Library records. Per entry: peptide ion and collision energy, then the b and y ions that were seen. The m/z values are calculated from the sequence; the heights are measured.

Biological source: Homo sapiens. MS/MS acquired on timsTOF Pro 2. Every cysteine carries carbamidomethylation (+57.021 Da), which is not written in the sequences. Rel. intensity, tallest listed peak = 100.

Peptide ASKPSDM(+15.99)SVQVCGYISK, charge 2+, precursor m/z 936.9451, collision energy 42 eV
```text
510.292   62 <y4+>
567.314   29 <y5+>
586.283   100 <b6+>
727.344   14 <y6+>
733.319   40 <b7+>
954.471   22 <y8+>
1047.478   25 <b10+>
1053.540   51 <y9+>
1140.572   10 <y10+>
```

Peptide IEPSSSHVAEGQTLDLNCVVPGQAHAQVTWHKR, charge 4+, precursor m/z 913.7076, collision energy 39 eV
```text
243.134   24 <b2+>
440.273   21 <y3+>
454.727   9 <b9++>
581.815   19 <y9++>
611.789   50 <b12++>
626.352   12 <y4+>
662.312   56 <b13++>
709.874   53 <y12++>
727.400   19 <y5+>
758.400   72 <y13++>
776.368   21 <b15++>
807.934   63 <y14++>
832.910   10 <b16++>
837.410   45 <b8+>
857.468   24 <y15++>
889.931   100 <b17++>
908.447   47 <b9+>
937.484   35 <y16++>
954.527   41 <y7+>
969.947   45 <b18++>
994.505   44 <y17++>
1019.481   11 <b19++>
1025.564   28 <y8+>
1037.490   29 <b10+>
1051.047   88 <y18++>
1094.511   21 <b11+>
1108.561   33 <y19++>
1162.623   53 <y9+>
1215.627   9 <y21++>
1222.570   23 <b12+>
1323.618   36 <b13+>
1436.702   10 <b14+>
1515.793   9 <y13+>
1551.729   9 <b15+>
1614.861   38 <y14+>
1664.813   42 <b16+>
```

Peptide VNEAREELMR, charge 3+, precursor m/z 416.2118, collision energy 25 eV
```text
306.159   14 <y2+>
419.243   7 <y3+>
452.737   16 <y7++>
471.238   11 <b8++>
517.258   10 <y8++>
548.286   7 <y4+>
574.280   100 <y9++>
677.329   11 <y5+>
```

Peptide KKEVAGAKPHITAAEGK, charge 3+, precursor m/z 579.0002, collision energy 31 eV
```text
204.134   47 <y2+>
257.197   44 <b2+>
333.177   56 <y3+>
386.240   8 <b3+>
404.214   38 <y4+>
413.725   47 <y8++>
462.251   71 <y9++>
475.251   36 <y5+>
485.308   49 <b4+>
523.809   98 <b10++>
526.298   33 <y10++>
556.345   57 <b5+>
561.817   33 <y11++>
576.299   100 <y6+>
580.351   49 <b11++>
590.328   91 <y12++>
613.367   12 <b6+>
625.846   59 <y13++>
630.875   27 <b12++>
666.393   38 <b13++>
675.380   59 <y14++>
684.404   30 <b7+>
689.383   69 <y7+>
701.912   33 <b14++>
739.902   82 <y15++>
766.433   35 <b15++>
794.944   30 <b16++>
803.949   60 <y16++>
812.499   35 <b8+>
826.442   44 <y8+>
923.495   41 <y9+>
1051.589   7 <y10+>
1122.627   7 <y11+>
1159.695   17 <b11+>
1179.648   23 <y12+>
1250.685   27 <y13+>
1349.754   30 <y14+>
```

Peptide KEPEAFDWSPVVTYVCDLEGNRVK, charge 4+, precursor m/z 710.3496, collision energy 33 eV
```text
484.240   23 <b4+>
555.277   14 <b5+>
573.347   43 <y5+>
594.272   41 <b10++>
595.303   57 <y10++>
676.835   60 <y11++>
702.346   72 <b6+>
702.389   72 <y6+>
727.359   25 <y12++>
776.893   41 <y13++>
815.473   100 <y7+>
817.373   40 <b7+>
825.396   11 <b14++>
826.427   45 <y14++>
874.930   53 <b15++>
874.954   13 <y15++>
918.470   28 <y16++>
930.500   43 <y8+>
1003.452   46 <b8+>
1011.509   56 <y17++>
1090.484   46 <b9+>
1090.531   30 <y9+>
1189.599   13 <y10+>
1352.663   30 <y11+>
1453.710   92 <y12+>
```

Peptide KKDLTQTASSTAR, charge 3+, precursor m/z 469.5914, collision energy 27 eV
```text
293.682   13 <b5++>
347.204   16 <y3+>
372.224   2 <b3+>
434.236   30 <y4+>
461.733   8 <y9++>
485.308   14 <b4+>
521.268   100 <y5+>
586.356   4 <b5+>
592.305   39 <y6+>
639.836   6 <y12++>
693.353   21 <y7+>
714.414   8 <b6+>
815.462   4 <b7+>
821.411   9 <y8+>
886.499   2 <b8+>
1035.543   7 <y10+>
```

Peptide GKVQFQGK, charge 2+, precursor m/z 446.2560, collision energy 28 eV
```text
285.192   65 <b3+>
332.193   74 <y3+>
413.251   77 <b4+>
479.261   72 <y4+>
560.319   59 <b5+>
607.320   38 <y5+>
706.388   100 <y6+>
745.399   58 <b7+>
```

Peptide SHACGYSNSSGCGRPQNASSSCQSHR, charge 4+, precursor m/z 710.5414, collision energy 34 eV
```text
225.098   44 <b2+>
387.669   53 <y6++>
399.210   46 <y3+>
456.166   10 <b4+>
513.187   10 <b5+>
527.268   41 <y4+>
687.299   40 <y5+>
786.358   100 <y14++>
894.884   11 <y16++>
938.400   87 <y17++>
946.382   11 <b18++>
```

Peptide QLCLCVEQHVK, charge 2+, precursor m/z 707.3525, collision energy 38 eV
```text
383.240   87 <y3+>
402.181   100 <b3+>
511.299   39 <y4+>
515.265   33 <b4+>
640.341   64 <y5+>
675.295   26 <b5+>
739.410   24 <y6+>
899.440   75 <y7+>
1012.524   33 <y8+>
1172.555   92 <y9+>
1285.639   14 <y10+>
```

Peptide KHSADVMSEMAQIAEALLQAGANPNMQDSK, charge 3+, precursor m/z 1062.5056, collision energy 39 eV
```text
349.172   65 <y3+>
477.230   42 <y4+>
608.271   14 <y5+>
658.292   94 <b12++>
722.314   15 <y6+>
819.367   38 <y7+>
1004.447   18 <y9+>
1027.506   30 <b19++>
1061.468   83 <y10+>
1063.024   55 <b20++>
1091.535   31 <b21++>
1127.054   14 <b22++>
1184.075   32 <b23++>
1187.518   79 <b11+>
1260.564   100 <y12+>
1419.173   17 <b27++>
1520.202   83 <b29++>
1557.769   42 <y15+>
```